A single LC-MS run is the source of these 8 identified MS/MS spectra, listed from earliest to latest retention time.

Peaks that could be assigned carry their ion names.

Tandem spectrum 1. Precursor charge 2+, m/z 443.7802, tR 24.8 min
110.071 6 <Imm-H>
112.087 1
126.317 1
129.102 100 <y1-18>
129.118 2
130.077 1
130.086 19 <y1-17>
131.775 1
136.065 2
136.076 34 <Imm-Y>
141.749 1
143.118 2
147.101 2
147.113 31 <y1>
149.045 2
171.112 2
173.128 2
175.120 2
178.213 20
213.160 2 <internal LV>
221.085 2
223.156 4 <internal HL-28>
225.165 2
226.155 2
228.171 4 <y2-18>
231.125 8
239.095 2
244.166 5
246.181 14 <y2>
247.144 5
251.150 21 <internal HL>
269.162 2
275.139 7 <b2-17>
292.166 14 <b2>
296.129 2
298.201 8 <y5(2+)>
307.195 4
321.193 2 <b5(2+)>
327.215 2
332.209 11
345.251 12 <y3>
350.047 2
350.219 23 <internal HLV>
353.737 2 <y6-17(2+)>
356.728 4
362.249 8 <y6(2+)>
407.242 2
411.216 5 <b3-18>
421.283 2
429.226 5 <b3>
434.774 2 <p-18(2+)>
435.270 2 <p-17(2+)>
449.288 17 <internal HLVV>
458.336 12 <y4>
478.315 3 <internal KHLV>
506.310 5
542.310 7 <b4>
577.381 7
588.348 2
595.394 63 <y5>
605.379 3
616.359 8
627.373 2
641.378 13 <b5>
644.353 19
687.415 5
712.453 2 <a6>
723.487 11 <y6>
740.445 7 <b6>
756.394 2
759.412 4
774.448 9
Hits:
1) YKHLVVK 99%
Cleavages seen: 6 of 6
Measured neutral mass: 885.546 Da

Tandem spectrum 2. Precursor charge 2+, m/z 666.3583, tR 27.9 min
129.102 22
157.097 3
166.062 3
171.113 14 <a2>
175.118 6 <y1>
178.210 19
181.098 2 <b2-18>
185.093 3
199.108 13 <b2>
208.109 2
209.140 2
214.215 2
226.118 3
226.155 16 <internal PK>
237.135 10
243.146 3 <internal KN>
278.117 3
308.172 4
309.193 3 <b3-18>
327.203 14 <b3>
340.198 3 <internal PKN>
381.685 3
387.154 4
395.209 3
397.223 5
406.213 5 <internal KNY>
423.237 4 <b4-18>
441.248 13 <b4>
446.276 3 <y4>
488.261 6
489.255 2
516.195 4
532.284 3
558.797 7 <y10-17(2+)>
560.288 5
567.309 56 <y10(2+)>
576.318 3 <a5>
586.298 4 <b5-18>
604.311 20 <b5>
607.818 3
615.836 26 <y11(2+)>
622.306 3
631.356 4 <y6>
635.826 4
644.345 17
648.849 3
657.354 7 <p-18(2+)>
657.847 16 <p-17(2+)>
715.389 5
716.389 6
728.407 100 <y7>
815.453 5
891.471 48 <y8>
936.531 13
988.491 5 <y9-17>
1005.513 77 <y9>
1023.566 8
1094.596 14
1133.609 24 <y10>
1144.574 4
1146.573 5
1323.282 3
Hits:
1) TPKNYPNAGLTR 99%
Cleavages seen: 8 of 11
Measured neutral mass: 1330.702 Da

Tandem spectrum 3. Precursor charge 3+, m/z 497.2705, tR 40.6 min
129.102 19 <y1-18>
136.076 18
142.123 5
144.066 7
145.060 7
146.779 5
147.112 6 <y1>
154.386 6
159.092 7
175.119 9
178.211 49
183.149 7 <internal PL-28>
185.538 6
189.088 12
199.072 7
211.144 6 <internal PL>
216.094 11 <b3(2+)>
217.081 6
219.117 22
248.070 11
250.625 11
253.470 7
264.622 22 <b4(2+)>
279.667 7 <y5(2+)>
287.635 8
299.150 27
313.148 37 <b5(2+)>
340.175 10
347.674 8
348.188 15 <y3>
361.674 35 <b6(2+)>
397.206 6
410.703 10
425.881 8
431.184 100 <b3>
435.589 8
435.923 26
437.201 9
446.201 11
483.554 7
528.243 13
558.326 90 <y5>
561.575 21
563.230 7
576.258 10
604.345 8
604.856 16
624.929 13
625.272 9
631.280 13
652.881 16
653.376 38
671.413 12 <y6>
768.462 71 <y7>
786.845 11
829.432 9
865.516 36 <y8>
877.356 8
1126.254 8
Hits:
1) NRC(+57.02)PPPPLPINSK 99%
Cleavages seen: 8 of 12
Measured neutral mass: 1488.790 Da

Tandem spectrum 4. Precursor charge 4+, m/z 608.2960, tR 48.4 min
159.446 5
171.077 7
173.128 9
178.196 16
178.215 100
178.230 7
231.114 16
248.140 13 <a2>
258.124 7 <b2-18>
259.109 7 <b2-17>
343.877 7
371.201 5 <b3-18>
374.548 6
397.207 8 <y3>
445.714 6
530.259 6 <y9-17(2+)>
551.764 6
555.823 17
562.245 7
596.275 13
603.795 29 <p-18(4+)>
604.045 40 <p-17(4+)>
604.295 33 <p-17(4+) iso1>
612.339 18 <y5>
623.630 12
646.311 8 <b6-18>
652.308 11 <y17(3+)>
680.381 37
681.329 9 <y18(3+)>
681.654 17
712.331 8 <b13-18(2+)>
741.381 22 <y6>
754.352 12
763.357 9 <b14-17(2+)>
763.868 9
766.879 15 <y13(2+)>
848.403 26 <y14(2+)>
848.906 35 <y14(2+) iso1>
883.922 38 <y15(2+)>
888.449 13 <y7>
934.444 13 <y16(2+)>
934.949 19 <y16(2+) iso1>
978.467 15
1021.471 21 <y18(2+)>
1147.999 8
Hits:
1) QFISSTAYNREGSTFESKSYK 99%
Cleavages seen: 10 of 20
Measured neutral mass: 2429.155 Da

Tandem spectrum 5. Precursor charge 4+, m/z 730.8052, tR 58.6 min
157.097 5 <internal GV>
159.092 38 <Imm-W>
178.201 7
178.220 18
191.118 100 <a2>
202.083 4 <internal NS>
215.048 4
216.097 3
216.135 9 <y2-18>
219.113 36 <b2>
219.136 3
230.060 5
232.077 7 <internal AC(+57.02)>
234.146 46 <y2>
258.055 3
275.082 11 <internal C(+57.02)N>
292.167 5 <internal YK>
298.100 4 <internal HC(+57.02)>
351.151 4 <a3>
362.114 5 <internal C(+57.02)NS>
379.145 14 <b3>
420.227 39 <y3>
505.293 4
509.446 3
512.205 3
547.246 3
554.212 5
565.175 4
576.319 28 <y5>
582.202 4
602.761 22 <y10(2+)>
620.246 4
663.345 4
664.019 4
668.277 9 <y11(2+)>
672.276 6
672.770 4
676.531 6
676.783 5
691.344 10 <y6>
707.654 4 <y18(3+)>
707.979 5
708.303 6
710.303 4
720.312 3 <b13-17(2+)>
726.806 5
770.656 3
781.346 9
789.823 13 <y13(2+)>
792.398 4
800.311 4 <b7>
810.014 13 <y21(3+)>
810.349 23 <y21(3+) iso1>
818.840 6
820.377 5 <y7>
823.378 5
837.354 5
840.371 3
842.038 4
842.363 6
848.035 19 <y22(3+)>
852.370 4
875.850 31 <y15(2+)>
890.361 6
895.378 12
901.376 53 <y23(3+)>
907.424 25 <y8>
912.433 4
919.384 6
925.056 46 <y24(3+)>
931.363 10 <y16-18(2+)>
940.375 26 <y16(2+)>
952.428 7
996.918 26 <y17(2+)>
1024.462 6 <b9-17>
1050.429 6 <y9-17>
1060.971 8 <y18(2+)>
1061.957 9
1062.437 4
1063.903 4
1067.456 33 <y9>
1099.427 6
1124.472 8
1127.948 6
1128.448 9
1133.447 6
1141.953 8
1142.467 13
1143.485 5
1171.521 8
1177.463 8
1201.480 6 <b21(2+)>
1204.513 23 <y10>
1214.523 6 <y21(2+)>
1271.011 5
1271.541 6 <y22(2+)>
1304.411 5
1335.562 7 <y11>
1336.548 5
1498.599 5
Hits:
1) FAC(+57.02)NSGYKIEGDNEMHC(+57.02)SEDGVWSK 99%
Cleavages seen: 19 of 24
Measured neutral mass: 2919.192 Da

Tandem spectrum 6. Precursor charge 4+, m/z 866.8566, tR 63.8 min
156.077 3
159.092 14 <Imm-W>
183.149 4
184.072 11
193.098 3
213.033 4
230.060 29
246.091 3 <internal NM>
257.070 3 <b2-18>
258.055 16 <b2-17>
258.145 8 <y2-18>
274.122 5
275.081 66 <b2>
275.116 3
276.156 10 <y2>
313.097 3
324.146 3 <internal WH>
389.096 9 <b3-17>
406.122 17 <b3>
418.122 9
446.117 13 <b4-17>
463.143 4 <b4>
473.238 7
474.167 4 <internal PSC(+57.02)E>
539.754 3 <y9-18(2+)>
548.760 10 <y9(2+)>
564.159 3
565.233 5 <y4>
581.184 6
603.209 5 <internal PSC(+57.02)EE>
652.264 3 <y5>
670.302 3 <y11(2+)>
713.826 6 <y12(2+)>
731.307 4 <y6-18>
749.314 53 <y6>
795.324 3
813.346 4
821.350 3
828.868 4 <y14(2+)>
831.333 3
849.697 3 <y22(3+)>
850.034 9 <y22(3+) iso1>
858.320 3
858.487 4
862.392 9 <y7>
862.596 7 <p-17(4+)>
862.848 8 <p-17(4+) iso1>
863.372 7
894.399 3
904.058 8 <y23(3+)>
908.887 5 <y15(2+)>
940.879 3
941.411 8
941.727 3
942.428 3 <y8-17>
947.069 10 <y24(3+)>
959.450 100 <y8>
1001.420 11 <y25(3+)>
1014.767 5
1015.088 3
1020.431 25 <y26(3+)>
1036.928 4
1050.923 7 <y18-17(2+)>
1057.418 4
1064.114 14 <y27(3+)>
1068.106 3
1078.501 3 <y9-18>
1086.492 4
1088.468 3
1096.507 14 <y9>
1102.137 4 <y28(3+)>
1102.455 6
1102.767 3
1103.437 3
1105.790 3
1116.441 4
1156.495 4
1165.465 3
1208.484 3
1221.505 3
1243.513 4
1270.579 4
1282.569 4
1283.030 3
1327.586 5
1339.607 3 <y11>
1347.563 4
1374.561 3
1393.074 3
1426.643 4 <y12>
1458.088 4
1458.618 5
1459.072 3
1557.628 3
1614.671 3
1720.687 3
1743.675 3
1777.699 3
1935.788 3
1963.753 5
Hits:
1) C(+57.02)NMGYEYSERGDSVC(+57.02)TESGWHPLPSC(+57.02)EEK 99%
Cleavages seen: 18 of 28
Measured neutral mass: 3463.397 Da

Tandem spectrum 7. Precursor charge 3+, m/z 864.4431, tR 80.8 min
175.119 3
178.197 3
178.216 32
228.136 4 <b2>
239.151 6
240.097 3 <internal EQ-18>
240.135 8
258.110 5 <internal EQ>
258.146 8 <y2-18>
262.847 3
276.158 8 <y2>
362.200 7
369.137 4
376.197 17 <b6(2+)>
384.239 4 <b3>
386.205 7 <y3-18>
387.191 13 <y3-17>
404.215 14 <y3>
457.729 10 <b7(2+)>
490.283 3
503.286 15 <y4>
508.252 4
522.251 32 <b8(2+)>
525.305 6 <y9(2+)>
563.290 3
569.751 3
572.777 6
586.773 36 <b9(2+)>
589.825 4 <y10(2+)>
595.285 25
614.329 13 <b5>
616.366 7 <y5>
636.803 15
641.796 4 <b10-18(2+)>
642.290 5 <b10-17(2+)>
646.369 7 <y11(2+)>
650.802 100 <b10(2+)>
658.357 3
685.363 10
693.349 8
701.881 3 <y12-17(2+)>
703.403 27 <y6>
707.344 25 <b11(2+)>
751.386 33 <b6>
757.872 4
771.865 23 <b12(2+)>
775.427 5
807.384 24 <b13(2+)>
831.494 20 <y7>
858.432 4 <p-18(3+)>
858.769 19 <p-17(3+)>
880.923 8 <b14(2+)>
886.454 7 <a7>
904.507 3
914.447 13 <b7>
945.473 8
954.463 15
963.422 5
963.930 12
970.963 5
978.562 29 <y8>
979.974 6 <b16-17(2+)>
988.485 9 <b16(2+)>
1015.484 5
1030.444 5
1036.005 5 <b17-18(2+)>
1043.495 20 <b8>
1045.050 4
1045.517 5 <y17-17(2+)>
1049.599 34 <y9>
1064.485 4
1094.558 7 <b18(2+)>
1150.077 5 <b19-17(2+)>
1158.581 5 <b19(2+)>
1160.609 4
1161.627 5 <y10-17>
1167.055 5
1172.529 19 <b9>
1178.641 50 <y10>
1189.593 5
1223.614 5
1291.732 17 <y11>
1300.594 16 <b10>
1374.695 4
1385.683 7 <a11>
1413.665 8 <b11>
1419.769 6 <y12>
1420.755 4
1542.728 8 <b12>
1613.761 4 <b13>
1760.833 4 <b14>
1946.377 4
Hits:
1) NLRTEHYEEQIEAFKSIVQEK 99%
Cleavages seen: 17 of 20
Measured neutral mass: 2590.307 Da

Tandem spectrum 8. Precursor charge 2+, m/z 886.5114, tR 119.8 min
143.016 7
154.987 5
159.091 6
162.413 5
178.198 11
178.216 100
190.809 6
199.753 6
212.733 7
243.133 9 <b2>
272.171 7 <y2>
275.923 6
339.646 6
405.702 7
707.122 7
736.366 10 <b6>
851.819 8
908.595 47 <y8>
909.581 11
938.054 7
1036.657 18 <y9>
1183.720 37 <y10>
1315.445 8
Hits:
1) LEMSKFQPTLLVLPR 90%
Cleavages seen: 5 of 14
Measured neutral mass: 1771.008 Da

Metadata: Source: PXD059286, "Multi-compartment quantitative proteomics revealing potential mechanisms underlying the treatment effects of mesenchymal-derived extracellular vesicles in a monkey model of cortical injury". The sample under study is from Macaca mulatta. The sample: material: depleted plasma; health: cortical injury of primary motor cortex; time: 14 days after injury (before second infusion). Proteolysis: trypsin. Data were collected with HCD fragmentation on Orbitrap Fusion Lumos.